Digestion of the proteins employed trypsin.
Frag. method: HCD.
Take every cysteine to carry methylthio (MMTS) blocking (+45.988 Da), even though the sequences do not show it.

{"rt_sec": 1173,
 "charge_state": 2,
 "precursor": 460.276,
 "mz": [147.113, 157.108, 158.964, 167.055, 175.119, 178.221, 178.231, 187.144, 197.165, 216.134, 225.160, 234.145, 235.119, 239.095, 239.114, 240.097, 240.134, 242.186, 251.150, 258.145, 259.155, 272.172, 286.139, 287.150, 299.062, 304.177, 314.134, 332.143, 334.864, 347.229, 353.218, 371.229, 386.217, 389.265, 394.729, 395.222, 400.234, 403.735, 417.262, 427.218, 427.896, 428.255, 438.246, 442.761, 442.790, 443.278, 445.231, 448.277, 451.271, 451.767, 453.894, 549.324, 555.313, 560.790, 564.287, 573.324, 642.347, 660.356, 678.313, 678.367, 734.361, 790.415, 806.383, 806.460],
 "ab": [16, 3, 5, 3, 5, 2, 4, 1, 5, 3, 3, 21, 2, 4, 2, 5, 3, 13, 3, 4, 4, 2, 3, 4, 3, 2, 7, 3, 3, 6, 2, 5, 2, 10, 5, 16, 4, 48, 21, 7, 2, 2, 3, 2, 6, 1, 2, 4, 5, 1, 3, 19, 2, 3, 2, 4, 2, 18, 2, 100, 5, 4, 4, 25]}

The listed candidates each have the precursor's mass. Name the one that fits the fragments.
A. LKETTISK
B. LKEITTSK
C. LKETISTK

LKETTISK, listed as A.

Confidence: near certain, 99%
Labelled peaks:
| m/z | ion |
|---|---|
| 147.113 | y_1 |
| 216.134 | y_2-H2O |
| 225.160 | b_2-NH3 |
| 234.145 | y_2 |
| 240.134 | internal KE-H2O |
| 242.186 | b_2 |
| 258.145 | internal KE |
| 314.134 | internal ETT-H2O |
| 332.143 | internal ETT |
| 347.229 | y_3 |
| 353.218 | b_3-H2O |
| 371.229 | b_3 |
| 394.729 | y_7-H2O^2+ |
| 395.222 | y_7-NH3^2+ |
| 403.735 | y_7^2+ |
| 445.231 | internal ETTI |
| 448.277 | y_4 |
| 451.271 | prec-H2O^2+ |
| 451.767 | prec-NH3^2+ |
| 549.324 | y_5 |
| 555.313 | b_5-H2O |
| 573.324 | b_5 |
| 660.356 | y_6-H2O |
| 678.367 | y_6 |
| 806.460 | y_7 |